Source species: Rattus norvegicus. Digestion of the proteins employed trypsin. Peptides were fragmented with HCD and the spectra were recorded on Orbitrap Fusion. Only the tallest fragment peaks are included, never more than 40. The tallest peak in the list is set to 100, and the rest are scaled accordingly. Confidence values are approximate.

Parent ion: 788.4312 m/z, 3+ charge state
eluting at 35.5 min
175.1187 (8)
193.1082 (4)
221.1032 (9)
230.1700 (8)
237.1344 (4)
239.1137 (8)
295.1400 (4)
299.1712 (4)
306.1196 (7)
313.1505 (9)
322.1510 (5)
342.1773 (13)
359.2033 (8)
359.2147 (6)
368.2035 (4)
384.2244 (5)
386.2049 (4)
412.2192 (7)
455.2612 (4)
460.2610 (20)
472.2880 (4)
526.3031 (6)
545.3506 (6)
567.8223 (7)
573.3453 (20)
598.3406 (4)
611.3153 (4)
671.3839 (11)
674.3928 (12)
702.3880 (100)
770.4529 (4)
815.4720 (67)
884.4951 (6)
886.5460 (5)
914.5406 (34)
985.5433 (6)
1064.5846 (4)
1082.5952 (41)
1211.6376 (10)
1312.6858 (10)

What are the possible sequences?
[TMT6plex]-ETIELVHTEPTNVAQLPSR
Posterior probability: 99%
Runners-up: none in contention

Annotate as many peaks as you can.
175.12 is y1; 221.10 is int HT-H2O; 230.17 is cleaved tag; 237.13 is int VH; 239.11 is int HT; 295.14 is int PTN-H2O; 299.17 is int VAQ; 313.15 is int PTN; 342.18 is y3-NH3; 359.20 is y3; 359.21 is b1; 386.20 is int TNVA; 412.22 is int PTNV; 455.26 is y4-NH3; 460.26 is b2; 472.29 is y4; 526.30 is b7^2; 545.35 is a3; 567.82 is b8-H2O^2; 573.35 is b3; 611.32 is int PTNVAQ; 671.38 is y6; 674.39 is a4; 702.39 is b4; 770.45 is y7; 815.47 is b5; 884.50 is y8; 886.55 is a6; 914.54 is b6; 985.54 is y9; 1064.58 is y10-H2O; 1082.60 is y10; 1211.64 is y11; 1312.69 is y12

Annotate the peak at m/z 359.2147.
The m/z 359.2147 peak is b1, meaning the first residue (E), charge 1+.